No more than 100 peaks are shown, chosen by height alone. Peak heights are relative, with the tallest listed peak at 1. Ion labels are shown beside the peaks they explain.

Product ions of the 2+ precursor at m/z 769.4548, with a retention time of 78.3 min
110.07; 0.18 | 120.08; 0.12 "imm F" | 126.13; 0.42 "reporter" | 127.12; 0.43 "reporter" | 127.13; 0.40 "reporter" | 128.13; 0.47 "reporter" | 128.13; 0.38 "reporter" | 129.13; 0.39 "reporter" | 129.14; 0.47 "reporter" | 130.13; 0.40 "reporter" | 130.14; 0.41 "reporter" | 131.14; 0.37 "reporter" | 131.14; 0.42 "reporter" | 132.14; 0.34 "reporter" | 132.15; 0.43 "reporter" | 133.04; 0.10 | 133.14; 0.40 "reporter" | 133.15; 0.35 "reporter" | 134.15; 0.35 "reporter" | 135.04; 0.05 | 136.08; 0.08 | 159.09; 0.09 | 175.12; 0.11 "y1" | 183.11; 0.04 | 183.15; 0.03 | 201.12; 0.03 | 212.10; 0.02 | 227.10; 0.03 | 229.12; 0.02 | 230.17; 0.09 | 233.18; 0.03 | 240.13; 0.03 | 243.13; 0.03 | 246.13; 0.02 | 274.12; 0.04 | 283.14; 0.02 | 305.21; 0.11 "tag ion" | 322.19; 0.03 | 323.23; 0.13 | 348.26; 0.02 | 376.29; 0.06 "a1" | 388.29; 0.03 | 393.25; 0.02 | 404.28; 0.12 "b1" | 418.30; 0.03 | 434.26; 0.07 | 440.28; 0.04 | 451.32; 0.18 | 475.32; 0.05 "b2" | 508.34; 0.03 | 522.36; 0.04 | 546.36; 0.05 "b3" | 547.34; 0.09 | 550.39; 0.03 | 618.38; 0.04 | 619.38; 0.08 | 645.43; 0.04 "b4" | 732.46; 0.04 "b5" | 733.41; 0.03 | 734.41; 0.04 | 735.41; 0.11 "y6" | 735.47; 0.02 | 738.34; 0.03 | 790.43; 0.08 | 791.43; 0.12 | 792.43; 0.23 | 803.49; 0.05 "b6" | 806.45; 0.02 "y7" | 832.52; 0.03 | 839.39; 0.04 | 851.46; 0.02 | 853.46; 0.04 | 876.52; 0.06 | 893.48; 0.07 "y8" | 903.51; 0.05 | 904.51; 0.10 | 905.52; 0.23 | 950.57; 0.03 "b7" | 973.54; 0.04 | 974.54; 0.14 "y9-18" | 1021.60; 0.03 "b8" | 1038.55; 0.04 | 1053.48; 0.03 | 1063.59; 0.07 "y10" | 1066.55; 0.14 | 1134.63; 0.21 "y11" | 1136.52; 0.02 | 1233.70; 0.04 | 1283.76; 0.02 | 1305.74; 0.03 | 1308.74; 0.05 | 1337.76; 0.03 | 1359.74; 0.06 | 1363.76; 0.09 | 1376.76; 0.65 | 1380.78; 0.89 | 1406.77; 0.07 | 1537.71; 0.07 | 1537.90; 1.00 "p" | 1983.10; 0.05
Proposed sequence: [TMTpro]-VAAVSAFAQTLR
How sure: firm, 99%
Formula: C63[13C]7H117N17[15N]2O19
Theoretical neutral mass: 1536.8949 Da
Share of listed intensity explained: 63%
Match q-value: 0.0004
Species: Rattus norvegicus

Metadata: Sample origin: Rattus norvegicus. The protease here was trypsin. The instrument in this experiment was Q Exactive HF.